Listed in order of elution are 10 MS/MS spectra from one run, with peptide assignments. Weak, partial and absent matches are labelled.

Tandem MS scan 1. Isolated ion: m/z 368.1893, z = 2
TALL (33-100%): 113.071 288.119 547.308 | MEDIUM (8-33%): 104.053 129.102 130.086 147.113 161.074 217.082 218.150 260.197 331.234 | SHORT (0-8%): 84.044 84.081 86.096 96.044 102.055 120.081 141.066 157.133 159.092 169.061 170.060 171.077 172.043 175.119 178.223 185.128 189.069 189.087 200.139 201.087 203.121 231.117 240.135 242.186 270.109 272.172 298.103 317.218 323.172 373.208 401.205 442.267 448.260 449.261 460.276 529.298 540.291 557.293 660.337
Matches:
* GMSEALK (prob. 99%)
Molecular formula: C30H54N8O11S
Order not fixed by the main ion series: G1-M2
Ions assigned:
- 84.044: imm E-H2O
- 84.081: imm K-NH3
- 86.096: imm L/I
- 102.055: imm E
- 104.053: imm M
- 129.102: y1-H2O
- 130.086: y1-NH3
- 147.113: y1
- 161.074: a2
- 189.069: b2
- 242.186: y2-H2O
- 260.197: y2
- 270.109: internal SEA-H2O
- 288.119: internal SEA
- 331.234: y3
- 401.205: internal SEAL
- 442.267: y4-H2O
- 460.276: y4
- 529.298: y5-H2O
- 547.308: y5
- 660.337: y6-H2O

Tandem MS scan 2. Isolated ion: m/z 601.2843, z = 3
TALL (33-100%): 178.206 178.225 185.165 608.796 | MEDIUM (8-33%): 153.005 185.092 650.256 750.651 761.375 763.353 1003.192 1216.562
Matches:
* IVEDEPNK(+114.04)IC(+57.02)EADR (prob. 60%)
* anything else (prob. 40%)
Ions assigned:
- 185.165: a2
- 608.796: y9(2+)
- 650.256: y5
- 763.353: y6
- 1216.562: y9

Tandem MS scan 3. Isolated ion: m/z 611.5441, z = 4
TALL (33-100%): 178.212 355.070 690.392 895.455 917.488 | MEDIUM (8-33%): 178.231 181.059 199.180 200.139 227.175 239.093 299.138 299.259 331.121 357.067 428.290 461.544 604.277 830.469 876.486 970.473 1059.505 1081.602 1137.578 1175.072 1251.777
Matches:
* ISQDVDKEDEFGYSWK(+114.04)NIR (prob. 60%)
* anything else (prob. 40%)
Ions assigned:
- 830.469: y5
- 917.488: y6
- 1137.578: y8

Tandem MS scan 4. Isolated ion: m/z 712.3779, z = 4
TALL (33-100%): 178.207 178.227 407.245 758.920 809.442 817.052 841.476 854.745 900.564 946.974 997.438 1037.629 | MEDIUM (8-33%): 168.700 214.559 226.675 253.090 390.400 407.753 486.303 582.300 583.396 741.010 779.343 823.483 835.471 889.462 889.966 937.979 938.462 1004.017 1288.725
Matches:
* TPK(+114.04)LSSIIDC(+57.02)TGTASYHGFLPVLVR (prob. 90%)
Molecular formula: C127H204N34O38S
Order not fixed by the main ion series: T1-I7, G12-Y16, G18-L20, P21-R25
Ions assigned:
- 583.396: y5
- 758.920: y14(2+)
- 809.442: y15(2+)
- 841.476: b7
- 889.462: y16(2+)
- 889.966: y16(2+) isotope
- 900.564: y8
- 937.979: y17-H2O(2+)
- 938.462: y17-NH3(2+)
- 946.974: y17(2+)
- 1037.629: y9

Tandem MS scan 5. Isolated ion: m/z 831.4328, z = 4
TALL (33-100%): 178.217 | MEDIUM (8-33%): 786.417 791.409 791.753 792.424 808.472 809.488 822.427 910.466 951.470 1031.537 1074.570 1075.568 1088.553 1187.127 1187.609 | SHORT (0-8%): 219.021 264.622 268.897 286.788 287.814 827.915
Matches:
* LNMHNLVEPVNK(+114.04)DLEFQLHEPFLLYR (prob. 90%)
Molecular formula: C152H232N40O42S
Order not fixed by the main ion series: L1-V7, P9-V10, D13-L18, H19-E20, P21-R26
Ions assigned:
- 791.409: y18(3+)
- 808.472: y6
- 822.427: b7
- 910.466: y14(2+)
- 951.470: b8
- 1031.537: y15(2+)
- 1074.570: y8
- 1075.568: y8 isotope
- 1088.553: y16(2+)

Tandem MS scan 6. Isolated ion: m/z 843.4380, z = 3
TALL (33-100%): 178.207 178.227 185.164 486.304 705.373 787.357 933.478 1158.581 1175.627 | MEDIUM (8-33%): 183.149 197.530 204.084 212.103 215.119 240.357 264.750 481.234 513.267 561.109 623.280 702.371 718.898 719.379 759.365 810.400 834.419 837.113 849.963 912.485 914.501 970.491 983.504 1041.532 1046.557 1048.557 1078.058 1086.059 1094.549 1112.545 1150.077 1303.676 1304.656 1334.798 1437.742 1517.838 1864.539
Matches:
* VIQGDGVDINTLQEIVEGMKQK(+114.04) (prob. 45%)
* VIQGDGVDINTLQEIVEGMK(+114.04)QK (prob. 40%)
The site of the modification is ambiguous.
Ions assigned for the first candidate:
- 185.164: a2
- 513.267: b5
- 705.373: y5
- 834.419: y6
- 933.478: y7
- 1046.557: y8
- 1094.549: y19(2+)
- 1112.545: b11
- 1150.077: y20-NH3(2+)
- 1158.581: y20(2+)
- 1175.627: y9
- 1303.676: y10

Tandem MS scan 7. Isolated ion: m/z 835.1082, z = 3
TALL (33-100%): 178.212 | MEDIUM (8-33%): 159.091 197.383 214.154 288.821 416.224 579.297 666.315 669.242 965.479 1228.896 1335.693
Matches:
* QIWTVNEALIQK(+114.04)WLSYPSGR (prob. 90%)
Molecular formula: C115H175N31O32
Order not fixed by the main ion series: Q1-I10, Q11-K12, W13-L14, P17-R20
Ions assigned:
- 159.091: imm W
- 214.154: a2
- 416.224: y4
- 579.297: y5
- 666.315: y6
- 965.479: y8
- 1335.693: y10

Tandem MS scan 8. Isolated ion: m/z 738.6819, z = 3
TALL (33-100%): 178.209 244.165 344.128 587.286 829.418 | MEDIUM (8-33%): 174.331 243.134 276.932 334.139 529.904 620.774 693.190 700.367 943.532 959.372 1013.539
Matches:
* EYFGEFGEIEAIELPMDPK (prob. 90%)
Molecular formula: C102H148N20O33S
Order not fixed by the main ion series: E1-E8, I9-E10, A11-I12, P15-D17, P18-K19
Ions assigned:
- 243.134: internal EI
- 244.165: y2
- 334.139: internal FGE
- 344.128: internal PMD
- 587.286: y5
- 700.367: y6
- 829.418: y7
- 959.372: b8
- 1013.539: y9

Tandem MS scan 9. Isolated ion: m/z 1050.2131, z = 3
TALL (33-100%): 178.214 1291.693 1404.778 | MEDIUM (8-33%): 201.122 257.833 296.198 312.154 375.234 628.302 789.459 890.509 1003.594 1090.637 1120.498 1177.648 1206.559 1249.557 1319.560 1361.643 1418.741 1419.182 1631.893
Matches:
* ISIPVDISDSDMMLNIINSSITTK(+114.04)AISR (prob. 90%)
Molecular formula: C133H230N36O47S2
Order not fixed by the main ion series: I1-S2, I3-L14, N15-I16, T23-A25, I26-R28
Ions assigned:
- 201.122: b2
- 296.198: b3-H2O
- 312.154: internal PVD
- 375.234: y3
- 789.459: y6
- 890.509: y7
- 1003.594: y8
- 1090.637: y9
- 1177.648: y10
- 1291.693: y11
- 1404.778: y12
- 1631.893: y14

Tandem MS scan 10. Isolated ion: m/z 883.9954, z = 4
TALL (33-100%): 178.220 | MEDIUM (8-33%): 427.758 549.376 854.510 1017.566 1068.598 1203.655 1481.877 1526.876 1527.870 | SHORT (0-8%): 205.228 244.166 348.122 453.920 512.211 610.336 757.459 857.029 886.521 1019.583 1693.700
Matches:
* MTDLTSSIPKPLLPVGNK(+114.04)PLIWYPLNLLER (prob. 50%)
* MTDLTSSIPK(+114.04)PLLPVGNKPLIWYPLNLLER (prob. 5%)
* anything else (prob. 45%)
The site of the modification is ambiguous.
Ions assigned for the first candidate:
- 348.122: b3
- 427.758: y7(2+)
- 549.376: internal PKPLL
- 757.459: y6
- 854.510: y7
- 1017.566: y8
- 1068.598: y17(2+)
- 1203.655: y9
- 1526.876: y12
- 1527.870: y26-H2O(2+)

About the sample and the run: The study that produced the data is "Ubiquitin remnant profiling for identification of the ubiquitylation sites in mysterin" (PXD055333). The material is from Homo sapiens. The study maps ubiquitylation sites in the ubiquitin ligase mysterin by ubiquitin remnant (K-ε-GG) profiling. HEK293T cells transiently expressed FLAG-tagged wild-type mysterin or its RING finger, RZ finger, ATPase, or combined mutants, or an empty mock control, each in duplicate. The sample: strain: HEK293T; material: cells; genotype: mysterin RING finger and ATPase mutant (H4014N/K2426A/K2775A) overexpression; extract: K-ε-GG ubiquitin remnant peptide enrichment. Digestion protease: trypsin. The instrument in this experiment was Orbitrap Fusion Lumos; ions were fragmented by HCD.